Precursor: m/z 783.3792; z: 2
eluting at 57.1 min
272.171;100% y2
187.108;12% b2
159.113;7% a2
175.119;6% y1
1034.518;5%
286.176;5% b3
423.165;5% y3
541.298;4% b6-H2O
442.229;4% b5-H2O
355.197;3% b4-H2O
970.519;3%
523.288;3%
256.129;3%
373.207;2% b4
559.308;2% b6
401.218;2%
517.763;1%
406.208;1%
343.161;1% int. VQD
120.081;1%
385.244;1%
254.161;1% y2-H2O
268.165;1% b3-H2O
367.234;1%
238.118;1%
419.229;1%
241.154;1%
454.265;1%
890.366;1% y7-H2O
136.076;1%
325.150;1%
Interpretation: SVVSSVVQDELC(+47.98)PR (0.90)
Mods: trioxidation on C12 | Molecular formula: C63H108N18O26S | Calculated monoisotopic mass: 1564.7403 Da | Precursor error: +2.3 ppm | Explained intensity: 84% | Bond coverage: 7 of 13 | Measured neutral mass: 1564.744 Da | Stretches of unproven order: S1-V2, S5-V6, V7-L11

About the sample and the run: This sample is of Capra hircus origin. Genome-centric metaproteomics of rumen fluid from lactating cattle and goats fed a control diet or a diet supplemented with corn oil and wheat starch, to describe the metabolic niches of rumen protozoa (ciliates) relative to bacteria and their link to methane emission. This dataset holds goat rumen fluid metaproteomes. Digest: trypsin. MS/MS acquired on Q Exactive HF.